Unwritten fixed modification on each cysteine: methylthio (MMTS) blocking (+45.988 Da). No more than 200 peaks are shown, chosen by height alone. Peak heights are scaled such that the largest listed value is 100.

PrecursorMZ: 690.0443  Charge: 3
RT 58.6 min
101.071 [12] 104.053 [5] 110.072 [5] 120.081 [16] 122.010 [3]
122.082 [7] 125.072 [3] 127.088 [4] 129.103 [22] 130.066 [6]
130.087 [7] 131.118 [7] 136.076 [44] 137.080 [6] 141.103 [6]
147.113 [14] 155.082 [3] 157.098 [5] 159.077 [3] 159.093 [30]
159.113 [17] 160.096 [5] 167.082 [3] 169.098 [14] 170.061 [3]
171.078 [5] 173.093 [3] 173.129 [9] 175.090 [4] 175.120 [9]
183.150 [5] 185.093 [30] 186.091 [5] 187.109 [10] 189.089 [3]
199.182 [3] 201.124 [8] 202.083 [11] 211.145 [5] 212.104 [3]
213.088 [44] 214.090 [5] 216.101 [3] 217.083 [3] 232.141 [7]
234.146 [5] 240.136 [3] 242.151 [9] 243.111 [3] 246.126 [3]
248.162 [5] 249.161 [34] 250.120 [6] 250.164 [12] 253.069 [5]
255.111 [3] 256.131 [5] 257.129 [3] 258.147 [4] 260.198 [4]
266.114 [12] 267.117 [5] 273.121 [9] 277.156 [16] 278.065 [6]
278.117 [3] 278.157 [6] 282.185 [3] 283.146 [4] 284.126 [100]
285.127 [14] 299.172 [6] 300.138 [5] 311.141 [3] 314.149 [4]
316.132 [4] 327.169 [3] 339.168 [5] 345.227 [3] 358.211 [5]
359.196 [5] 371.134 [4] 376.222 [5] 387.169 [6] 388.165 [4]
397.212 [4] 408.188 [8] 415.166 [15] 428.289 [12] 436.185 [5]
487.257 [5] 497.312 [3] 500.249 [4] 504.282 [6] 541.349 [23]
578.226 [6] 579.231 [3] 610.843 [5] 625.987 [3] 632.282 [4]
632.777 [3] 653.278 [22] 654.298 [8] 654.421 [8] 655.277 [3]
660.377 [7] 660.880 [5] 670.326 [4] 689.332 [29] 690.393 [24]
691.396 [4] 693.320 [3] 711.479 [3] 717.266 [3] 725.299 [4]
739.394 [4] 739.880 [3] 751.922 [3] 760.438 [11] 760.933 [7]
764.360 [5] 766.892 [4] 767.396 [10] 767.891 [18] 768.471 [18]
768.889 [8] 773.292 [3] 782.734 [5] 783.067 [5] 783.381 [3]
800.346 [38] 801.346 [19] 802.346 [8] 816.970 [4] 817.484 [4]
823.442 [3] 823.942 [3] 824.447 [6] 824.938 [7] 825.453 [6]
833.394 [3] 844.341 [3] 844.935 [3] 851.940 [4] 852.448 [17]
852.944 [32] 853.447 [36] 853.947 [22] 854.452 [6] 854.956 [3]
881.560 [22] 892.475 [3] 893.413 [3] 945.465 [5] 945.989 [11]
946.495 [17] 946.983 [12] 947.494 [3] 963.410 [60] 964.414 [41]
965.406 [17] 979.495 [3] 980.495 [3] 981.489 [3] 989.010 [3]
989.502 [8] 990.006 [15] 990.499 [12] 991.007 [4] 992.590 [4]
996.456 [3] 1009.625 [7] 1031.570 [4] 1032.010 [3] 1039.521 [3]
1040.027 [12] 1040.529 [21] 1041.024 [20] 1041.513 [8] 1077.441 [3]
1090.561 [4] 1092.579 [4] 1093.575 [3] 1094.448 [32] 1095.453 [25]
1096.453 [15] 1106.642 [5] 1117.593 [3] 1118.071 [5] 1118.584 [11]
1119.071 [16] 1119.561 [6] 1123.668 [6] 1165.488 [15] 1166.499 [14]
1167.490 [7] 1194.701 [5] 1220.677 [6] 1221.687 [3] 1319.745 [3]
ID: ASNYISIVNNGSHGLLPAIK, probability 0.90
Elemental formula: C92H150N26O28; Error: -0.1 ppm; Explained intensity: 11%; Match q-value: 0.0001; Source protein: Vacuole morphology and inheritance protein 14 (VAC14, Q06708); Residues: 162-181; Species: Saccharomyces cerevisiae
Peak assignments:
- Imm-Y, 136.076
- y1-18, 129.103
- y1, 147.113
- y4, 428.289
- y15^2, 760.438
- b3, 273.121
- a4, 408.188
- y15^2 M+1, 760.933
- y13^2, 660.377
- y1-17, 130.087
- Imm-Y M+1, 137.080
- y12, 1220.677
- Imm-H, 110.072
- b4, 436.185
- y11, 1106.642
- y12^2, 610.843
- y13^2 M+1, 660.880
- b9-17, 945.465
- b13-18^2, 670.326
- y10, 992.590
- y2, 260.198
- y12 M+1, 1221.687
- b2, 159.077
- b3-18, 255.111
- y15-17^2, 751.922
- y13, 1319.745
- y7, 711.479
Probably co-isolated: SVANQLNLPVLGR (2+, m/z 690.90): y1 175.120, b2 187.109, y2 232.141, b3 258.147, y3 345.227, b5 500.249, y5 541.349, y7 768.471, y8 881.560, y9 1009.625, y10 1123.668, y11 1194.701

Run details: Sample species: Saccharomyces cerevisiae. The proteins underwent trypsin digestion.